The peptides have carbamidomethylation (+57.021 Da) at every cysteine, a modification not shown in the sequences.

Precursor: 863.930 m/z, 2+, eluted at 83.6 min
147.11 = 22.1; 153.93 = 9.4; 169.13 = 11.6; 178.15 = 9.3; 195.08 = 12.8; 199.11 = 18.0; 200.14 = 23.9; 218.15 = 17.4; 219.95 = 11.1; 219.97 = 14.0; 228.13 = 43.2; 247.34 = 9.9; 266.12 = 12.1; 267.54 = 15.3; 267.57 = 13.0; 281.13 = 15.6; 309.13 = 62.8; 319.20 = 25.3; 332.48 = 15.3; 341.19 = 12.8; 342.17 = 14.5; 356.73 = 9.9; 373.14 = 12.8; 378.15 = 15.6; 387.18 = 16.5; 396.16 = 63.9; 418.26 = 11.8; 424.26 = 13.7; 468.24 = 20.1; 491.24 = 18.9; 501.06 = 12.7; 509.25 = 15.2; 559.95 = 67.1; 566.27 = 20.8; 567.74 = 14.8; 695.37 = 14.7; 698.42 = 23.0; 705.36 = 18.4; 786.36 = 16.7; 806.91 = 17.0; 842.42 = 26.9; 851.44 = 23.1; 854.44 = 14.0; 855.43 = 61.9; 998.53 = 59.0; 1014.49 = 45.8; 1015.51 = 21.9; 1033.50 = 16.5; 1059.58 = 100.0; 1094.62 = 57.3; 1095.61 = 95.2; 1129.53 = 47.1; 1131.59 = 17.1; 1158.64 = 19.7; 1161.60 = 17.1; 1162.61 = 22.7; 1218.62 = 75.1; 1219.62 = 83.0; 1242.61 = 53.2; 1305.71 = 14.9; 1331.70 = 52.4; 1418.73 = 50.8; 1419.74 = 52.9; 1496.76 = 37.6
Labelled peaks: 147.11 (y1 +K), 218.15 (y2 +A), 319.20 (y3 +T), 418.26 (y4 +V), 695.37 (y6 +NY), 998.53 (y9 +GFV), 1161.60 (y10 +Y), 1218.62 (y11 +G), 1331.70 (y12 +L), 1418.73 (y13 +S), 806.91 (y15 2+ +GH), 309.13 (b3 +(+43.01)-AGH), 396.16 (b4 +S), 509.25 (b5 +L), 566.27 (b6 +G), 786.36 (b8 +YG), 200.14 (y2-H2O), 378.15 (b4-H2O), 491.24 (b5-H2O), 1014.49 (b10-H2O), 281.13 (a3), 855.43 (prec-NH3 2+), 1162.61 (y10 isotope), 1219.62 (y11 isotope), 1419.74 (y13 isotope)
Shortlist:
1) (+43.01)-AGHSLGYGFVNYVTAK (very high, 99%)
Modified residues: carbamylation on the N-terminus | Molecular formula: C79H115N21O23 | Theoretical neutral mass: 1725.8475 Da | Explained intensity: 47% | Bond coverage: 12 of 15 | Protein match: ELAV-like protein 1 (ELAVL1, Q15717) | Residues: 57-72 | Organism: Homo sapiens | Residues whose order the peaks leave open: G2-H3, F9-V10, N11-Y12

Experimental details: organism=Homo sapiens. Which fragmentation method? HCD.